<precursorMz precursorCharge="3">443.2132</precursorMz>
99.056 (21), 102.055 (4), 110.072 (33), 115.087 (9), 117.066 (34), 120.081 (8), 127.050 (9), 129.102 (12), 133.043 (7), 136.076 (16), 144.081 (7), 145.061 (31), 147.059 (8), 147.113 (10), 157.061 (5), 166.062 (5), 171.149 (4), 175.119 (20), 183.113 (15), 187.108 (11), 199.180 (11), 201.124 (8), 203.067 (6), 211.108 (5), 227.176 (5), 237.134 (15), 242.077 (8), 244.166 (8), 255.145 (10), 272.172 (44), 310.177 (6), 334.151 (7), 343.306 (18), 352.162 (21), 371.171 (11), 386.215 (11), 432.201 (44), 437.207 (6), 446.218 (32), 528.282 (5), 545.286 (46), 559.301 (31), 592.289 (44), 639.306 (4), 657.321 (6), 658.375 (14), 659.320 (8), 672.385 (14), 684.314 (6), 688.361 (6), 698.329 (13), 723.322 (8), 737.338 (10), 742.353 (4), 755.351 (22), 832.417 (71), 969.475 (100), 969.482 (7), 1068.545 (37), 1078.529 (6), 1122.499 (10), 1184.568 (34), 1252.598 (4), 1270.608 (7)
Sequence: GSDVHC[+71.0371]ILC[+57.0215]PR, 90%
Modifications: propionamide on C6 and carbamidomethylation on C9
Elemental formula: C54H90N18O17S2
Monoisotopic mass: 1326.6173 Da
Error: +0.4 ppm
Share of listed intensity explained: 59%
Bonds covered: 10 of 10
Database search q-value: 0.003
Measured neutral mass: 1326.618 Da
Order not fixed by the main ion series: none
What each peak is:
99.056 (21) <n/a>, 102.055 (4) <n/a>, 110.072 (33) <Imm-H>, 115.087 (9) <n/a>, 117.066 (34) <a(2)>, 120.081 (8) <n/a>, 127.050 (9) <b(2)-H2O>, 129.102 (12) <n/a>, 133.043 (7) <Imm-C(cam)>, 136.076 (16) <n/a>, 144.081 (7) <n/a>, 145.061 (31) <b(2)>, 147.059 (8) <n/a>, 147.113 (10) <n/a>, 157.061 (5) <n/a>, 166.062 (5) <n/a>, 171.149 (4) <n/a>, 175.119 (20) <y(1)>, 183.113 (15) <n/a>, 187.108 (11) <n/a>, 199.180 (11) <int(IL-CO)>, 201.124 (8) <n/a>, 203.067 (6) <int(SD)>, 211.108 (5) <n/a>, 227.176 (5) <int(IL)>, 237.134 (15) <int(VH)>, 242.077 (8) <b(3)-H2O>, 244.166 (8) <n/a>, 255.145 (10) <y(2)-NH3>, 272.172 (44) <y(2)>, 310.177 (6) <n/a>, 334.151 (7) <n/a>, 343.306 (18) <n/a>, 352.162 (21) <int(DVH)>, 371.171 (11) <n/a>, 386.215 (11) <n/a>, 432.201 (44) <y(3)>, 437.207 (6) <precursor-H2O³⁺>, 446.218 (32) <n/a>, 528.282 (5) <n/a>, 545.286 (46) <y(4)>, 559.301 (31) <n/a>, 592.289 (44) <y(9)²⁺>, 639.306 (4) <n/a>, 657.321 (6) <n/a>, 658.375 (14) <y(5)>, 659.320 (8) <n/a>, 672.385 (14) <n/a>, 684.314 (6) <n/a>, 688.361 (6) <n/a>, 698.329 (13) <n/a>, 723.322 (8) <n/a>, 737.338 (10) <n/a>, 742.353 (4) <n/a>, 755.351 (22) <n/a>, 832.417 (71) <y(6)>, 969.475 (100) <y(7)>, 969.482 (7) <n/a>, 1068.545 (37) <y(8)>, 1078.529 (6) <n/a>, 1122.499 (10) <n/a>, 1184.568 (34) <n/a>, 1252.598 (4) <y(10)-H2O>, 1270.608 (7) <y(10)>

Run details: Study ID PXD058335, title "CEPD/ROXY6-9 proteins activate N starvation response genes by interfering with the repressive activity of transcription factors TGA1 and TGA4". Sample origin: Arabidopsis thaliana. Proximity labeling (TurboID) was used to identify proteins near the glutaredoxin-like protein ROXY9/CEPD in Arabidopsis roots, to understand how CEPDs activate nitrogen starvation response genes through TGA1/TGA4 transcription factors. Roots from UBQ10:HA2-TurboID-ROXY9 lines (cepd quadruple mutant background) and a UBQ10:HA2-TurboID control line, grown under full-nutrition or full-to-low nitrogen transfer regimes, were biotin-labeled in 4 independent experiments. Experimental condition: strain: Col-0; material: root; treatment: biotin 150 µM, 1 h; extract: streptavidin pull-down of biotinylated proteins. The protease here was trypsin. These spectra were measured on Q Exactive HF. Fragment peaks have been charge-reduced to 1+ wherever their charge could be determined.